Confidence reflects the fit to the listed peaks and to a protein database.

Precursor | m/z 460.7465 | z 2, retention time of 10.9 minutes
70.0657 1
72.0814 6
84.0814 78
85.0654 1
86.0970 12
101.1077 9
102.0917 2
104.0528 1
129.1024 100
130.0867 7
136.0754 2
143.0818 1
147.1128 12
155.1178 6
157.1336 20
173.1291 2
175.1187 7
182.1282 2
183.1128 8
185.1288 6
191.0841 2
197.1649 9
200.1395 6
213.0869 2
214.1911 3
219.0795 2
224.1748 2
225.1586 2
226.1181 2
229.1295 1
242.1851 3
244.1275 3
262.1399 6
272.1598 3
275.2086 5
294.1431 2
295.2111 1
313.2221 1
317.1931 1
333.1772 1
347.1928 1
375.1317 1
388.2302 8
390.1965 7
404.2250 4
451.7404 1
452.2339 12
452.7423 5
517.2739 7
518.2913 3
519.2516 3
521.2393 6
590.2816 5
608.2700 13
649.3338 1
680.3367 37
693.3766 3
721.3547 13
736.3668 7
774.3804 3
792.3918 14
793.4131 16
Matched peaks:
y1 +K	147.1128
y2 +D	262.1399
y3 +A	333.1772
y4 +G	390.1965
y5 +M	521.2393
y6 +S	608.2700
y7 +L	721.3547
y8 +A	792.3918
b2 +KA	200.1395
b3 +L	313.2221
b8	774.3804
y1-H2O	129.1024
y1-NH3	130.0867
y2-H2O	244.1275
b2-H2O	182.1282
b2-NH3	183.1128
b3-H2O	295.2111
a1	101.1077
parent-H2O(2+)	451.7404
parent-NH3(2+)	452.2339
internal ALS	272.1598
internal MGAD	375.1317
Imm-K-NH3	84.0814
Imm-L/I	86.0970
Imm-M	104.0528
Top hit: KALSMGADK (near certain)
Modifications: none | Chemical formula: C38H69N11O13S | Calculated mass: 919.4797 Da | Precursor mass error: -1.4 ppm | Bond coverage: 8 of 8 | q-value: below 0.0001 | Protein: Electron transfer flavoprotein subunit beta (fixA, Q0RDG6) | Species: Frankia alni | Observed mass: 919.478 Da | Order not shown by the fragments: none
Likely co-fragmented peptide: KIYEAAAR (2+, m/z 461.26): y1 175.1187, b2 242.1851, y3 317.1931, y4 388.2302, y5 517.2739, y6 680.3367

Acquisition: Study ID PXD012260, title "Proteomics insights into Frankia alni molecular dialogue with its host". The sample under study is from Frankia alni ACN14a. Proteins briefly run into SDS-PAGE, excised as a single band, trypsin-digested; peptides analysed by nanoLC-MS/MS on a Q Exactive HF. Recorded for this sample: strain: ACN14a. Peptides were produced with trypsin as the protease.